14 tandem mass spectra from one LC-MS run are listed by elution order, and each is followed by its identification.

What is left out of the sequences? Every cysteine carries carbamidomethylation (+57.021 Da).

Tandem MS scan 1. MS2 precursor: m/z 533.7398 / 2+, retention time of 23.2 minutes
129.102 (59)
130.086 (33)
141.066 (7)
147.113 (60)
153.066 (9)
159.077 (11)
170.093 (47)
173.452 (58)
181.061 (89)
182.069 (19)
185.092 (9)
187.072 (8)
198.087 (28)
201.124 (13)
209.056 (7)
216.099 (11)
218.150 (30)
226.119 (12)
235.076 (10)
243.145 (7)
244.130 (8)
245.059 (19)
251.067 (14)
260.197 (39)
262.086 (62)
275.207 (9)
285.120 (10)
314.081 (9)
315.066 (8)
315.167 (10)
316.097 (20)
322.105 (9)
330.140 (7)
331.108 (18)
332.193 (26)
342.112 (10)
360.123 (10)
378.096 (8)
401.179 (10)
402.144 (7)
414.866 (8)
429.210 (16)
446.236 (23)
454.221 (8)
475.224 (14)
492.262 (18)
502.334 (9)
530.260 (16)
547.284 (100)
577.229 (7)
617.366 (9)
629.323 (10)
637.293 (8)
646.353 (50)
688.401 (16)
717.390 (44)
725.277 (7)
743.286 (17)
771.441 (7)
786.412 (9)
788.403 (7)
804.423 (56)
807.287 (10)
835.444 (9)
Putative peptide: ADDKM[Oxidation]DDIK, 0.90
Calculated mass: 1065.4648 Da | Error: +0.2 ppm | Protein's organism: Fusobacterium nucleatum | Observed mass: 1065.465 Da
Ions assigned:
ion	m/z
y1	147.113
y2	260.197
y5	637.293
b2	187.072
b5	577.229
b7	807.287
y1-H2O	129.102
y1-NH3	130.086
b7-CH4SO	743.286
a2	159.077
Probably mixed in: NM[Oxidation]SAVTNNAK, charge 2, m/z 533.25; its peaks: y2 218.150, b2 262.086, y3 332.193, y4 446.236, y5 547.284, y6 646.353, y7 717.390, y8 804.423

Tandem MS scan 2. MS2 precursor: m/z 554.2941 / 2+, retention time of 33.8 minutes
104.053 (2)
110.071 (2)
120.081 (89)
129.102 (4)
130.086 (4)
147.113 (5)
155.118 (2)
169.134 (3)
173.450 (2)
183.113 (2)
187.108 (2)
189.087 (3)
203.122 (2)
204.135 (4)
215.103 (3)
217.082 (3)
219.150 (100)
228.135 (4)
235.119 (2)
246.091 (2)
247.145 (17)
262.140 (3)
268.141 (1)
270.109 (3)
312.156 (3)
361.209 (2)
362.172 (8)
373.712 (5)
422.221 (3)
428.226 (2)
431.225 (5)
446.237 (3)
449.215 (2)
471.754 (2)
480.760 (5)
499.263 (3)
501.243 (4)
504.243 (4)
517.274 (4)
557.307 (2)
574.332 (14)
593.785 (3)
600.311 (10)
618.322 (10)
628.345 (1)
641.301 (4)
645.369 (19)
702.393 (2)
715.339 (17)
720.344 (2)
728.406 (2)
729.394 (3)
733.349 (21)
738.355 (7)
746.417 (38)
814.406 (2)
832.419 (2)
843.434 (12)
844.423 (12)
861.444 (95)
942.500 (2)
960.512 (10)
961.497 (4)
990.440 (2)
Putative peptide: FVDTAGRVDK, 0.99
Calculated mass: 1106.5720 Da | Error: +1.5 ppm | Protein's organism: Fusobacterium nucleatum | Observed mass: 1106.574 Da
Ions assigned:
ion	m/z
y1	147.113
y2	262.140
y3	361.209
y5	574.332
y6	645.369
y7	746.417
y7(2+)	373.712
y8	861.444
y8(2+)	431.225
y9	960.512
y9(2+)	480.760
b2	247.145
b3	362.172
y1-H2O	129.102
y1-NH3	130.086
y5-NH3	557.307
y6-NH3	628.345
y7-H2O	728.406
y7-NH3	729.394
y8-H2O	843.434
y8-NH3	844.423
y8-H2O(2+)	422.221
y9-H2O	942.500
y9-H2O(2+)	471.754
a2	219.150
internal VD-CO	187.108
internal DT-CO	189.087
internal VD	215.103
internal DT	217.082
internal GRVD	428.226
imm. F	120.081
Probably mixed in: GAVMNPVDHPHGGGEGK, charge 3, m/z 553.60; its peaks: y2 204.135, b3 228.135, y6 504.243, y7 641.301, y8 738.355, y10 990.440

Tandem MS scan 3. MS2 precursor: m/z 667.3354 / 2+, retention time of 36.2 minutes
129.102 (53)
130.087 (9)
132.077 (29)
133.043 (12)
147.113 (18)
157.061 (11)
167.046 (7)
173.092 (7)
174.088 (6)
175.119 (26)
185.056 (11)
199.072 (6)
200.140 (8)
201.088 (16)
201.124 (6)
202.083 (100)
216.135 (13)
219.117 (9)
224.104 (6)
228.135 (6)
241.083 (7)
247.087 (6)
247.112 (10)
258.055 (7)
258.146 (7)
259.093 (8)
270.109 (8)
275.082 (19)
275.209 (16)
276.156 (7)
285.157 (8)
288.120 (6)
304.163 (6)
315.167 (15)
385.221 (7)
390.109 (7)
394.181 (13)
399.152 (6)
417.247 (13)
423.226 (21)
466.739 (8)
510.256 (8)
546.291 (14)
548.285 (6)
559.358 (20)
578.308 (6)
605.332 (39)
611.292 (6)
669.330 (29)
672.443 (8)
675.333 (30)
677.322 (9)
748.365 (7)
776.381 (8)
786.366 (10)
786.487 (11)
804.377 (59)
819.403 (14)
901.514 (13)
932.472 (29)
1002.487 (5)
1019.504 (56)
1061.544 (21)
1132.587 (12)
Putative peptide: SNLSKEEEIER, 0.99
Calculated mass: 1332.6521 Da | Error: +3.1 ppm | Protein's organism: Fusobacterium nucleatum | Observed mass: 1332.656 Da
Ions assigned:
ion	m/z
y1	175.119
y2	304.163
y3	417.247
y4	546.291
y5	675.333
y6	804.377
y7	932.472
y7(2+)	466.739
y8	1019.504
y8(2+)	510.256
y9	1132.587
b2	202.083
b3	315.167
y6-H2O	786.366
y6-NH3(2+)	394.181
b2-NH3	185.056
a2	174.088
internal NL-CO	200.140
internal LS	201.124
internal SK	216.135
internal NL	228.135
internal EE-H2O	241.083
internal KE	258.146
internal EE	259.093
Probably mixed in: NCCDNLGNIKK, charge 2, m/z 668.31; its peaks: y1 147.113, b2 275.082, y2 275.209, y5 559.358, y6 672.443, y7 786.487, y8 901.514, y9 1061.544

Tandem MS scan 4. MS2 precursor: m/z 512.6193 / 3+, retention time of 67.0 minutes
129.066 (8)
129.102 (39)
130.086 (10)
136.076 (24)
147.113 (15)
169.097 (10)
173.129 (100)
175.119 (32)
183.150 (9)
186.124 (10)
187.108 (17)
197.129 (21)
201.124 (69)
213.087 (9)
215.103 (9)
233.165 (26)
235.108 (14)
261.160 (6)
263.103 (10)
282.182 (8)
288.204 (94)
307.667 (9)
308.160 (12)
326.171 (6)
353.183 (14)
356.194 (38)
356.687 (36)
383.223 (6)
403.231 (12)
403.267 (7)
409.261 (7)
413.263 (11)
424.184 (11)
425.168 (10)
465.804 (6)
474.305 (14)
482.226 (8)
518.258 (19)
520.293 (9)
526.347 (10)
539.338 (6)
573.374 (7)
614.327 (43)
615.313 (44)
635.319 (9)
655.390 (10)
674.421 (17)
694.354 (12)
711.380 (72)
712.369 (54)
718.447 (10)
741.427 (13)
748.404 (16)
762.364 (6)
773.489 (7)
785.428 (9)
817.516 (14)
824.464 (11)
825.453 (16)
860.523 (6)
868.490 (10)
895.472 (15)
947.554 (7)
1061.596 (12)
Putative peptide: VDFINSSVTVAAGKK, 0.90
Calculated mass: 1534.8355 Da | Error: +0.4 ppm | Protein's organism: Fusobacterium nucleatum | Observed mass: 1534.836 Da
Ions assigned:
ion	m/z
y1	147.113
y4	403.267
y5	474.305
y6	573.374
y7	674.421
y8	773.489
y9	860.523
y10	947.554
y11	1061.596
b2	215.103
y1-H2O	129.102
y1-NH3	130.086
a2	187.108

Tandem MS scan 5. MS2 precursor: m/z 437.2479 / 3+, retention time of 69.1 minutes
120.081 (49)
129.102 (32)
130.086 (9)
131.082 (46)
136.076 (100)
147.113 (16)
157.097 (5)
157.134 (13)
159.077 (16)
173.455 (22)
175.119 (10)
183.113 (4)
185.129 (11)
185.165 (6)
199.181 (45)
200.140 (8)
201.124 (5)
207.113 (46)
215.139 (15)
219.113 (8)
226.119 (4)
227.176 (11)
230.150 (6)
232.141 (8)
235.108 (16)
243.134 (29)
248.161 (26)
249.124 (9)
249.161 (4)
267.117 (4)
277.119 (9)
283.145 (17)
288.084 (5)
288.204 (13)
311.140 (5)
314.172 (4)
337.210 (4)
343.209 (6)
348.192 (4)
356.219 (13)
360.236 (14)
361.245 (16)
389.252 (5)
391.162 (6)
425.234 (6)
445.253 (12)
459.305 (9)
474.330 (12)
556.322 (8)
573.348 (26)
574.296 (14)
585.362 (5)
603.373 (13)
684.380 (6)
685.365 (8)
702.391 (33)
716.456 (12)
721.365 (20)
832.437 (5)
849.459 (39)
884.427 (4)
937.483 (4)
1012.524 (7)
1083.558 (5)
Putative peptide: IIAYFENVGRK, 0.99
Calculated mass: 1308.7190 Da | Error: +2.2 ppm | Protein's organism: Fusobacterium nucleatum | Observed mass: 1308.722 Da
Ions assigned:
ion	m/z
y1	147.113
y3	360.236
y4	459.305
y5	573.348
y6	702.391
y7	849.459
y7(2+)	425.234
y8	1012.524
y9	1083.558
b2	227.176
y1-H2O	129.102
y1-NH3	130.086
y3-NH3	343.209
y5-NH3	556.322
y6-H2O	684.380
y6-NH3	685.365
y7-NH3	832.437
a2	199.181
internal VG	157.097
internal IA-CO	157.134
internal IA	185.129
internal AY-CO	207.113
internal AY	235.108
internal FE-CO	249.124
internal FE	277.119
internal YF-CO	283.145
internal YF	311.140
internal IAY	348.192
internal FEN	391.162
imm. F	120.081
imm. Y	136.076

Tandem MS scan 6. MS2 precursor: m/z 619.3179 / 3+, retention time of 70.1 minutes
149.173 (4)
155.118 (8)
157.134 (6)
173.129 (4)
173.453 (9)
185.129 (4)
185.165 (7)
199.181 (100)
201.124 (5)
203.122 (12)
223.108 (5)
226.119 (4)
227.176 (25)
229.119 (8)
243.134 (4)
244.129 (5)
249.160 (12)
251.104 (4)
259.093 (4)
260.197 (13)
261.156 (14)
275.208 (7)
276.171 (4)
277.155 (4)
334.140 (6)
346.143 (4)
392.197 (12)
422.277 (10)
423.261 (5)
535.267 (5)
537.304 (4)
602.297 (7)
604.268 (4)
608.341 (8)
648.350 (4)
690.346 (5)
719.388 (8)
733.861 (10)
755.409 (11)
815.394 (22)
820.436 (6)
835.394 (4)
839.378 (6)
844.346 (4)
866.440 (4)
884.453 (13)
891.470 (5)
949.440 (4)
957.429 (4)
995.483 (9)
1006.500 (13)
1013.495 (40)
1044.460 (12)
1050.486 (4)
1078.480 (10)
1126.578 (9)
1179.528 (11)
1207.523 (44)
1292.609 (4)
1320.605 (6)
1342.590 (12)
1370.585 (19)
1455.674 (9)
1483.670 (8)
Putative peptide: LIYSLGREENEEYIK, 0.90
Calculated mass: 1854.9363 Da | Error: -2.4 ppm | Protein's organism: Fusobacterium nucleatum | Observed mass: 1854.932 Da
Ions assigned:
ion	m/z
y2	260.197
y3	423.261
y11(2+)	690.346
y12(2+)	733.861
y13(2+)	815.394
b2	227.176
a2	199.181

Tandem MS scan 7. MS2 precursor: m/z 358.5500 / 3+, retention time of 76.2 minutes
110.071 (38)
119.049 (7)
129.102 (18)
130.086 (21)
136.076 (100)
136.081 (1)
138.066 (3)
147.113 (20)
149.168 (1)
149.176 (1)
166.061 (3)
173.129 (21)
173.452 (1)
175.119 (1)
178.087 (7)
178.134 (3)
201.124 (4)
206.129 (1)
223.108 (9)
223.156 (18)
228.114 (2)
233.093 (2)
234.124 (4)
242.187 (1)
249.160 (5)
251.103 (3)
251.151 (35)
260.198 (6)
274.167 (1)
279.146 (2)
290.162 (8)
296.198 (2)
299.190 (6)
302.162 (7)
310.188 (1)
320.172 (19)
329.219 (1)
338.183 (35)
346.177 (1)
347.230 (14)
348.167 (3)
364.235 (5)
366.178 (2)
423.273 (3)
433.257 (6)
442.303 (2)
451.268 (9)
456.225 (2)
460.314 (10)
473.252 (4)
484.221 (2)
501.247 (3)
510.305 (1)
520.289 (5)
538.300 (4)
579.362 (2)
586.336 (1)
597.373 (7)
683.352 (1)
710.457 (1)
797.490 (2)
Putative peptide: IYSLHLSLK, 0.99
Calculated mass: 1072.6281 Da | Error: +0.1 ppm | Protein's organism: Fusobacterium nucleatum | Observed mass: 1072.628 Da
Ions assigned:
ion	m/z
y1	147.113
y2	260.198
y3	347.230
y4	460.314
y5	597.373
y5(2+)	299.190
y6	710.457
y7	797.490
y1-H2O	129.102
y1-NH3	130.086
y2-H2O	242.187
y3-H2O	329.219
y4-H2O	442.303
y5-H2O	579.362
b3-H2O	346.177
a2	249.160
internal SL-CO	173.129
internal SL	201.124
internal YS-CO	223.108
internal LH-CO	223.156
internal YS-H2O	233.093
internal YS	251.103
internal LH	251.151
internal SLH-H2O	320.172
internal SLH	338.183
internal LHL	364.235
internal SLHL	451.268
internal YSLH	501.247
imm. H	110.071
imm. Y	136.076

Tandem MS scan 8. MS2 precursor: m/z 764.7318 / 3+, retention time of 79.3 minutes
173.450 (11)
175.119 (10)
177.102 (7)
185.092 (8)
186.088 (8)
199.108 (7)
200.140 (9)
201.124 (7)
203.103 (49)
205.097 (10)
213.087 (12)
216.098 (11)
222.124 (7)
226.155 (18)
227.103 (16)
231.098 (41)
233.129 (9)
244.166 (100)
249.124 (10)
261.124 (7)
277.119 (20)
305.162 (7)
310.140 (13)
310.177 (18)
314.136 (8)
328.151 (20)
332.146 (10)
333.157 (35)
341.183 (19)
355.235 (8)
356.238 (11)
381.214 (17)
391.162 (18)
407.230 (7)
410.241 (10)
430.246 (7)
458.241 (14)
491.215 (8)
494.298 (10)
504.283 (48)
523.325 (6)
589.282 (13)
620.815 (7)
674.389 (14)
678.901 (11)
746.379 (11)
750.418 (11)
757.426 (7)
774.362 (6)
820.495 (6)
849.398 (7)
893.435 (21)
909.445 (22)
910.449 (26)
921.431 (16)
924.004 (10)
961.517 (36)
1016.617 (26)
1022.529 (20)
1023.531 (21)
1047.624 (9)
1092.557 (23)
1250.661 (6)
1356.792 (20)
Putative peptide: TETNPETYPDKPVNVIIAYK, 0.90
Calculated mass: 2291.1685 Da | Error: +2.2 ppm | Protein's organism: Fusobacterium nucleatum | Observed mass: 2291.174 Da
Ions assigned:
ion	m/z
y2	310.177
y3	381.214
y4	494.298
y7	820.495
y9	1016.617
y12	1356.792
y12(2+)	678.901
y16(2+)	924.004
b2	231.098
b3	332.146
b2-H2O	213.087
b3-H2O	314.136
a2	203.103
internal PET-H2O	310.140
internal PET	328.151
internal PDK	341.183
internal PVNV	410.241
internal PETY	491.215
internal PVNVI	523.325
Probably mixed in: FENIIYNNTLER, charge 2, m/z 763.39; its peaks: y1 175.119, b2 277.119, b3 391.162, y6 746.379, y7 909.445, y8 1022.529

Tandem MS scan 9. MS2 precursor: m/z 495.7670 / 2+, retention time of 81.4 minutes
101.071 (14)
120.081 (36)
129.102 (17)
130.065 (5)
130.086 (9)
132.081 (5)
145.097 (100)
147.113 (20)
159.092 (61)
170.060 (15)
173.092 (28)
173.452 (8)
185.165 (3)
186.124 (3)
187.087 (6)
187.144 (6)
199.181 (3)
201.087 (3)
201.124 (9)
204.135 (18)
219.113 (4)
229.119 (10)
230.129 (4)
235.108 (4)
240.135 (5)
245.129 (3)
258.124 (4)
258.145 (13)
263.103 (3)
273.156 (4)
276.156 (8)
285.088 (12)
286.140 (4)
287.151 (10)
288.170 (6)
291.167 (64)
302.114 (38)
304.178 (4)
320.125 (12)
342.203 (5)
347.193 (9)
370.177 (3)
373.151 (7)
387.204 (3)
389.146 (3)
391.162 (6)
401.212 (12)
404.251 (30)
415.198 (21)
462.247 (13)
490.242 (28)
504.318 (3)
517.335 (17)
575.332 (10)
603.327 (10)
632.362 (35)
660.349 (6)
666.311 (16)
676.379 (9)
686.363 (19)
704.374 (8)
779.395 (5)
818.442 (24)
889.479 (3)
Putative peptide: TAWDIISGK, 0.99
Calculated mass: 989.5182 Da | Error: +1.3 ppm | Protein's organism: Fusobacterium nucleatum | Observed mass: 989.519 Da
Ions assigned:
ion	m/z
y1	147.113
y2	204.135
y3	291.167
y4	404.251
y5	517.335
y6	632.362
y7	818.442
y8	889.479
b2	173.092
y1-H2O	129.102
y1-NH3	130.086
y2-H2O	186.124
y3-H2O	273.156
y7-NH3(2+)	401.212
a2	145.097
internal IS	201.124
internal DI	229.119
internal AW-CO	230.129
internal ISG-H2O	240.135
internal AW	258.124
internal ISG	258.145
internal WD	302.114
internal DII	342.203
internal AWD	373.151
internal WDI	415.198
imm. W	159.092
Probably mixed in: FRGELTLGDFAEK, charge 3, m/z 494.92; its peaks: y2 276.156, b2 304.178, y3 347.193, b4 490.242, b5 603.327, y6 666.311, b6 704.374, y7 779.395

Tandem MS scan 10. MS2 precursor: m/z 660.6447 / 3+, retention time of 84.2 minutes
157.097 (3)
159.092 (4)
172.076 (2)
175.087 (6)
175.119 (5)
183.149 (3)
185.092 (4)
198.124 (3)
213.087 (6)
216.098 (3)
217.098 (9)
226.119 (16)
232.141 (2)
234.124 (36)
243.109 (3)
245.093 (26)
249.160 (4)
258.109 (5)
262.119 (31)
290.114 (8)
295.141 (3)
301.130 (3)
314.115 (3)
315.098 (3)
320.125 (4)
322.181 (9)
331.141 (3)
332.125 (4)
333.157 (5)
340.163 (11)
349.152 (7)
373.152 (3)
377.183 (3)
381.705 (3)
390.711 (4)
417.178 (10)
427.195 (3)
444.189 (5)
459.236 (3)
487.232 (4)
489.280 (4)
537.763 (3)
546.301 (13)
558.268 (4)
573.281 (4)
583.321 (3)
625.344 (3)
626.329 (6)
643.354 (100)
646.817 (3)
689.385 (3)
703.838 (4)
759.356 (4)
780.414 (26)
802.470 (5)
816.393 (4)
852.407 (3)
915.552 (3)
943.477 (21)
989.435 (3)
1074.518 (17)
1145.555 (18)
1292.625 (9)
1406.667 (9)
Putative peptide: NFSPQNFAMYHPGGSLGR, 0.99
Calculated mass: 1978.9108 Da | Error: +0.7 ppm | Protein's organism: Fusobacterium nucleatum | Observed mass: 1978.912 Da
Ions assigned:
ion	m/z
y1	175.119
y2	232.141
y5	489.280
y6	546.301
y7	643.354
y7(2+)	322.181
y8	780.414
y8(2+)	390.711
y9	943.477
y10	1074.518
y10(2+)	537.763
y11	1145.555
y11(2+)	573.281
y12	1292.625
y12(2+)	646.817
y13	1406.667
y13(2+)	703.838
y15(2+)	816.393
b2	262.119
b3	349.152
y7-H2O	625.344
y7-NH3	626.329
y8-H2O(2+)	381.705
y14-NH3(2+)	759.356
b2-NH3	245.093
b3-H2O	331.141
b3-NH3	332.125
a2	234.124
internal SP-CO	157.097
internal SP	185.092
internal PQ-CO	198.124
internal PQ	226.119
internal QN	243.109
internal YH	301.130
internal NFA	333.157
internal PQN	340.163
internal SPQN	427.195
internal PQNF	487.232
internal PQNFA	558.268

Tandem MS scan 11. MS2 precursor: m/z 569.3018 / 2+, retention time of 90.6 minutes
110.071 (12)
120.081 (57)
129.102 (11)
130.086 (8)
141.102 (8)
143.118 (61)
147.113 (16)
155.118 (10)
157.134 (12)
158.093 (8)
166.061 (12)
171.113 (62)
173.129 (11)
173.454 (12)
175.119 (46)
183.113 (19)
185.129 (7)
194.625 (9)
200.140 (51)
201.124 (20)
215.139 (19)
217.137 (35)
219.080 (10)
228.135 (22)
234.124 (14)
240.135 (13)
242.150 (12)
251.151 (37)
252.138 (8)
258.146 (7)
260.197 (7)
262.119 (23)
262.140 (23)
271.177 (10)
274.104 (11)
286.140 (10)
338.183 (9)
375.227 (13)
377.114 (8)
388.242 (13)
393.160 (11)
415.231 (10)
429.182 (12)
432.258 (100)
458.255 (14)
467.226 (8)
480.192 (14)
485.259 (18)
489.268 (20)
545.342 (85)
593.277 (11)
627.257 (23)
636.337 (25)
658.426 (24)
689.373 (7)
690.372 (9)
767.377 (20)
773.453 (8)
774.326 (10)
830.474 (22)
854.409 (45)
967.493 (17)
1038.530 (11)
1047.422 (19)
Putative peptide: VALSMFNIDK, 0.99
Calculated mass: 1136.5900 Da | Error: -0.8 ppm | Protein's organism: Fusobacterium nucleatum | Observed mass: 1136.589 Da
Ions assigned:
ion	m/z
y1	147.113
y2	262.140
y3	375.227
y4	489.268
y5	636.337
y6	767.377
y7	854.409
y8	967.493
y9	1038.530
b2	171.113
y1-H2O	129.102
y1-NH3	130.086
a2	143.118
internal MFN	393.160
internal SMFN	480.192
imm. F	120.081
Probably mixed in: IHSECFTGDILGSLR, charge 3, m/z 568.95; its peaks: y1 175.119, b2 251.151, b3 338.183, y4 432.258, b4 467.226, y5 545.342, b5 627.257, y6 658.426, y7 773.453, b6 774.326, y8 830.474, b9 1047.422

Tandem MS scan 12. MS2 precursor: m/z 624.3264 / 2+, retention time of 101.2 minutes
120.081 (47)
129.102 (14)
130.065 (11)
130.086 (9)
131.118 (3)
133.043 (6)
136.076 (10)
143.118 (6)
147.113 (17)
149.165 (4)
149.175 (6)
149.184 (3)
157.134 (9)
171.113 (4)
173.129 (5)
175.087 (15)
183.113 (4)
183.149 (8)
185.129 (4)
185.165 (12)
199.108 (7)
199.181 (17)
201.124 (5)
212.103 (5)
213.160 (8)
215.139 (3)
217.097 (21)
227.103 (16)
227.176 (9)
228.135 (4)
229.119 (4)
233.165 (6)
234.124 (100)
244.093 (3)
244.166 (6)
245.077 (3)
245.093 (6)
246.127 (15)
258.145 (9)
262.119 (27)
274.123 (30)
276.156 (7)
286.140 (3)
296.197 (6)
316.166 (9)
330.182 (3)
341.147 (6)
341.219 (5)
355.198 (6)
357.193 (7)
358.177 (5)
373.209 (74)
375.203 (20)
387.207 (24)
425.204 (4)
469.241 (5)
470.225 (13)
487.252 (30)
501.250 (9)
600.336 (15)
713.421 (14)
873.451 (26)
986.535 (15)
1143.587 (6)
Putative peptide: NFLCLLNPEK, 0.99
Calculated mass: 1246.6380 Da | Error: +0.2 ppm | Protein's organism: Fusobacterium nucleatum | Observed mass: 1246.638 Da
Ions assigned:
ion	m/z
y1	147.113
y2	276.156
y3	373.209
y4	487.252
y5	600.336
y6	713.421
y7	873.451
y8	986.535
b2	262.119
b3	375.203
y1-H2O	129.102
y1-NH3	130.086
y2-H2O	258.145
y3-H2O	355.198
y4-H2O	469.241
y4-NH3	470.225
b2-NH3	245.093
b3-H2O	357.193
b3-NH3	358.177
a2	234.124
internal PE-CO	199.108
internal LL-CO	199.181
internal NP	212.103
internal PE	227.103
internal LL	227.176
internal LN	228.135
internal LC-CO	246.127
internal LC	274.123
internal NPE	341.147
internal LLN	341.219
internal LCL	387.207
internal CLLN	501.250
imm. F	120.081
imm. C(cam)	133.043

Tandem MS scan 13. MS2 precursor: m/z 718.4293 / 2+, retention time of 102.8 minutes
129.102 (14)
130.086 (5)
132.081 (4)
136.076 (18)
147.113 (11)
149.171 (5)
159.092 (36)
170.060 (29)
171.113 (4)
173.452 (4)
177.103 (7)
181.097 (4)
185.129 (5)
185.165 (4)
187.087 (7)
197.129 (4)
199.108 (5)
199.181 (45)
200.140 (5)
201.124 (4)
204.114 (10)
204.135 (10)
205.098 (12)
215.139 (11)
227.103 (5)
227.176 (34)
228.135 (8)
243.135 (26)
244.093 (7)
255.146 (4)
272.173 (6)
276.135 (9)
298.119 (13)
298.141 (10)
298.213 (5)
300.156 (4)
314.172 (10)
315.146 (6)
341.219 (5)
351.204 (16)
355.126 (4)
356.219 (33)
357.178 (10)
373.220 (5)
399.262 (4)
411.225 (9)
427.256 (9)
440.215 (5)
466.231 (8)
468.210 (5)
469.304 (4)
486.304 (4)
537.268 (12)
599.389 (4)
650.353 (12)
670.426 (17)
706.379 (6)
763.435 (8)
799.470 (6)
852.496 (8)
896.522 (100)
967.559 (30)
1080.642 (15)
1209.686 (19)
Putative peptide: IIELAPEALITPR, 0.99
Calculated mass: 1434.8446 Da | Error: -0.4 ppm | Protein's organism: Fusobacterium nucleatum | Observed mass: 1434.844 Da
Ions assigned:
ion	m/z
y2	272.173
y3	373.220
y4	486.304
y5	599.389
y6	670.426
y7	799.470
y8	896.522
y9	967.559
y10	1080.642
y11	1209.686
b2	227.176
b3	356.219
b4	469.304
y2-NH3	255.146
a2	199.181
internal TP-CO	171.113
internal TP-H2O	181.097
internal LA	185.129
internal IT-H2O	197.129
internal TP	199.108
internal IT	215.139
internal PE	227.103
internal IE	243.135
internal APE	298.141
internal ALI	298.213
internal ELA	314.172
internal ALIT	399.262
internal ELAP	411.225
internal IELA	427.256
Probably mixed in: WQENIIIADFGK, charge 2, m/z 717.37; its peaks: y1 147.113, y2 204.135, b2 315.146, y3 351.204, y4 466.231, y5 537.268, y6 650.353, y7 763.435

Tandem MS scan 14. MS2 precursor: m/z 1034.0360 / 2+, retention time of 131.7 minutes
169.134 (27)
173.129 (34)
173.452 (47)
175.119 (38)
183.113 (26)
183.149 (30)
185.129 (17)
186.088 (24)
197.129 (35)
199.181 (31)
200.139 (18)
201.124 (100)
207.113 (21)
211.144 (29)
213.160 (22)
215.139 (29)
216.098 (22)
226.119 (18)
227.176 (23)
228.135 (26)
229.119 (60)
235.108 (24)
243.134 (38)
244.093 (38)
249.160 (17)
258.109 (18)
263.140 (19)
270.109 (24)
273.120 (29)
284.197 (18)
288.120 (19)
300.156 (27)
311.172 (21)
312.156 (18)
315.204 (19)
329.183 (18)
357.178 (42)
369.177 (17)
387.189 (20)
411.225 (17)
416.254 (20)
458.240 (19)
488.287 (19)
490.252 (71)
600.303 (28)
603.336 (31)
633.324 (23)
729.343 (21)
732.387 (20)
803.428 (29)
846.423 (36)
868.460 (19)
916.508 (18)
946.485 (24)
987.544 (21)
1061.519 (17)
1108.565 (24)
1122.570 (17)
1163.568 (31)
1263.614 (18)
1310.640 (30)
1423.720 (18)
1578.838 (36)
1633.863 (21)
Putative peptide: LSQGFGLLEYLGGEIKDEV, 0.90
Calculated mass: 2066.0572 Da | Error: +0.1 ppm | Protein's organism: Fusobacterium nucleatum | Observed mass: 2066.057 Da
Ions assigned:
ion	m/z
y4	490.252
y5	603.336
y8	846.423
y10	1122.570
b2	201.124
b3	329.183
b10	1108.565
y2-H2O	229.119
b2-H2O	183.113
b3-H2O	311.172
b3-NH3	312.156
b4-NH3	369.177
a2	173.129
internal LGG	228.135
internal GGE	244.093
internal SQG	273.120
internal GLL	284.197
internal GEI	300.156
internal LGGE	357.178

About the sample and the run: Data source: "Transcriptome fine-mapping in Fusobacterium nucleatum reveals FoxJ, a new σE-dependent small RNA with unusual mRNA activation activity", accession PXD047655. The origin of the sample is Fusobacterium nucleatum subsp. nucleatum ATCC 23726. Sample conditions: strain: ATCC 23726; material: cells; genome: NZ_CP028109.1. Protease for the digest: trypsin. Fragmentation was carried out by HCD, with Orbitrap Fusion as the instrument.